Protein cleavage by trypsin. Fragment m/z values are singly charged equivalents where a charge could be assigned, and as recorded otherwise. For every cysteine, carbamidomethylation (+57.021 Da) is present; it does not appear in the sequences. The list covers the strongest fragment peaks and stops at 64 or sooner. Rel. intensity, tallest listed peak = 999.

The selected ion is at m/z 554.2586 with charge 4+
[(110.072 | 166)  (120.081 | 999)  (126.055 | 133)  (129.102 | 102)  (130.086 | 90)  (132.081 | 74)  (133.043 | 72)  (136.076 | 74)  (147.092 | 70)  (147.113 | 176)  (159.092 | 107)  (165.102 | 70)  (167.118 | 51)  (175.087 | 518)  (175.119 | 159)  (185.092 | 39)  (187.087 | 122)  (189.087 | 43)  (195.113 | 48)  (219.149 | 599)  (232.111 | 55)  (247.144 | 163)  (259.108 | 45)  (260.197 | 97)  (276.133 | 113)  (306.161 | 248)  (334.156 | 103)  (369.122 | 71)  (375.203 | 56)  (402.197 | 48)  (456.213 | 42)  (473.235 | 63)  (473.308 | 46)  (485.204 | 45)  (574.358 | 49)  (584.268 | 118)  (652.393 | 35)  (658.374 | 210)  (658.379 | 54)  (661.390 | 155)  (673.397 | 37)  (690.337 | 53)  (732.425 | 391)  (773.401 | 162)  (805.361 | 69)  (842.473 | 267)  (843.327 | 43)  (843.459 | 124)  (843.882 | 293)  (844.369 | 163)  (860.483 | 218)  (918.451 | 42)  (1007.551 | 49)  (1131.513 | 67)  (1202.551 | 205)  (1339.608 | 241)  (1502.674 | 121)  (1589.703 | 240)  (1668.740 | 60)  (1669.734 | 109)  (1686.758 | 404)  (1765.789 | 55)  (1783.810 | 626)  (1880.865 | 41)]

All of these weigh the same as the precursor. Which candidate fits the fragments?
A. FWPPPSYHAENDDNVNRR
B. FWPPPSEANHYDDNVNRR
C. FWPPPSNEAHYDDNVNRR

A - FWPPPSYHAENDDNVNRR.

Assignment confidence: 99%
Fragment matches: {"H immonium": 110.072, "F immonium": 120.081, "Y immonium": 136.076, "W immonium": 159.092, "int(PP-CO)": 167.118, "y(1)": 175.119, "int(PS)": 185.092, "int(PP)": 195.113, "a(2)": 306.161, "b(2)": 334.156, "y(5)": 658.374, "y(6)": 773.401, "y(14) 2+": 843.882, "y(9)": 1131.513, "y(10)": 1202.551, "y(11)": 1339.608, "y(12)": 1502.674, "y(13)": 1589.703, "y(14)-H2O": 1668.740, "y(14)-NH3": 1669.734, "y(14)": 1686.758, "y(15)-H2O": 1765.789, "y(15)": 1783.810, "y(16)": 1880.865}